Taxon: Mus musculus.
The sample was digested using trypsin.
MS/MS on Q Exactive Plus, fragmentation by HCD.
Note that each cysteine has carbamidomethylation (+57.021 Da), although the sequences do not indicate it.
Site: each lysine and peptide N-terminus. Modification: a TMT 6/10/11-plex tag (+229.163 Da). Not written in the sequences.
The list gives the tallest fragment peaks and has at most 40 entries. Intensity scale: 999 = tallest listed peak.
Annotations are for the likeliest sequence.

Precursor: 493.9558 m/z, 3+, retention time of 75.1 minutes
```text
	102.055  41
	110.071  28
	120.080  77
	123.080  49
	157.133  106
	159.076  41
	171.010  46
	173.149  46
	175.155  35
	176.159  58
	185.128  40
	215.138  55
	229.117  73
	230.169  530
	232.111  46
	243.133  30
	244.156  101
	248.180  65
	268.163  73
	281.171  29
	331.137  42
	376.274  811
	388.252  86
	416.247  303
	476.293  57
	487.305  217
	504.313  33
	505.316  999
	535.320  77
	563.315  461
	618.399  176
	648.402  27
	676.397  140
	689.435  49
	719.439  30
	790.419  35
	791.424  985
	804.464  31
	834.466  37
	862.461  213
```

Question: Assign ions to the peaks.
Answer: y1+ +K (376.274) | y2+ +E (505.316) | y3+ +L (618.399) | y4+ +A (689.435) | y5+ +D (804.464) | b1+ +W (416.247) | b2+ +F (563.315) | b3+ +L (676.397) | b4+ +D (791.424) | b5+ +A (862.461) | y2-H2O+ (487.305) | y2-H2O++ (244.156) | a1+ (388.252) | a2+ (535.320) | a3+ (648.402) | a5+ (834.466) | int(AL-CO) (157.133) | int(AL) (185.128) | int(LE-CO) (215.138) | int(LD) (229.117) | int(LE) (243.133) | imm. E (102.055) | imm. F (120.080) | whole tag (230.169)

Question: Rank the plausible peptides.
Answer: WFLDALEK
Est. probability: 99%